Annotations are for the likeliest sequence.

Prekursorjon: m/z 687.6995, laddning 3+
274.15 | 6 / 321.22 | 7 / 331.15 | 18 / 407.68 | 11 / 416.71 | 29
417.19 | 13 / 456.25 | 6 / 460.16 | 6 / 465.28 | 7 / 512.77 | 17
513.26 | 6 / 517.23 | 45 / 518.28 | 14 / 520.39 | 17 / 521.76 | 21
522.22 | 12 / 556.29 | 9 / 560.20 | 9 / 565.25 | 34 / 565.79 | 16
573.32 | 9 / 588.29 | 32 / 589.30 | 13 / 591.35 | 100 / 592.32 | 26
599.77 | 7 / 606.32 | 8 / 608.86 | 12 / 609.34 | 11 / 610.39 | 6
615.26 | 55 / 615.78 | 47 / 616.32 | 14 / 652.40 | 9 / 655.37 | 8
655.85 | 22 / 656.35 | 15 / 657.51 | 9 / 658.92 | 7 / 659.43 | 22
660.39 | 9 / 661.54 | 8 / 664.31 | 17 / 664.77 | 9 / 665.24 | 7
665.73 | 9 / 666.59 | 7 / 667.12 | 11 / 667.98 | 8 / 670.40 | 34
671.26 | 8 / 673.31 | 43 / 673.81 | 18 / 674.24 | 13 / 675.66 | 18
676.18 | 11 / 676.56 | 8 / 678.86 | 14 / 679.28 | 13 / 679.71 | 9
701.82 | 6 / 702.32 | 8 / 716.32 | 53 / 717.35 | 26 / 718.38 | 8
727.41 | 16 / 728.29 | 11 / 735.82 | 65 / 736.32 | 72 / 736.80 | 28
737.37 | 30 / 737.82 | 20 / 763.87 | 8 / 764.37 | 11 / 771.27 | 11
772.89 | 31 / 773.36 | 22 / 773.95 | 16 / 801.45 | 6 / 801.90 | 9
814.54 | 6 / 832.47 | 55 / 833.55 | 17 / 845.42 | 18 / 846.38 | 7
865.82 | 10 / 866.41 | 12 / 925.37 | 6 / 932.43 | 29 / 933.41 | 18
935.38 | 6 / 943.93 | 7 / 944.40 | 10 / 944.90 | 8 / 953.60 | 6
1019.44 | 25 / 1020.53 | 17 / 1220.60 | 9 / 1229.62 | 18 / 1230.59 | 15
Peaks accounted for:
274.15 → y2
331.15 → y3
416.71 → b6^2
460.16 → y4
465.28 → b7^2
517.23 → y5
518.28 → y5 isotope
520.39 → b2
521.76 → b8^2
565.25 → b9^2
573.32 → b3-H2O
588.29 → y6
589.30 → y6 isotope
591.35 → b3
592.32 → b3 isotope
599.77 → b10-H2O^2
608.86 → b10^2
615.26 → y13^2
670.40 → b4-H2O
671.26 → b4-H2O isotope
673.31 → b11^2
702.32 → b12^2
716.32 → y8
717.35 → y8 isotope
736.32 → y16^2
763.87 → b14-H2O^2
771.27 → y17^2
772.89 → b14^2
801.90 → b15^2
814.54 → b6-H2O
832.47 → b6
833.55 → b6 isotope
845.42 → y9
846.38 → y9 isotope
866.41 → b16^2
932.43 → y10
933.41 → y10 isotope
943.93 → b18^2
1019.44 → y11
1020.53 → y11 isotope
1229.62 → y13
1230.59 → y13 isotope
ID: SK[TMTpro]APGSPLSSEGAAGEGVR
How sure: very strong
Mods: a TMTpro tag on K2
Monoisotopic mass: 2060.0823 Da
Precursor mass error: -2.7 ppm
Bonds covered: 15 of 18
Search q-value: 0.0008
Neutral mass: 2060.077 Da

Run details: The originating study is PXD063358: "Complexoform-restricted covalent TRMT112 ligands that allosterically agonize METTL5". This sample is of Homo sapiens origin. Recorded for this sample: strain: Ramos; material: cells; extract: streptavidin enrichment of probe-labelled proteins (protein-directed ABPP); method: TMT multiplex, MS3, Orbitrap; multiplexed conditions: DMSO or competitors FWG-1A, FWG-1B, FWG-2A, FWG-2B (50 µM, 3 h) followed by alkyne probes FWG-3A, FWG-3B, FWG-4A, FWG-4B (10 µM, 1 h); fraction: 05. Enzyme used for proteolysis: trypsin. Precursor fragmentation: CID. Expect fragment mass errors of up to 0.5 m/z.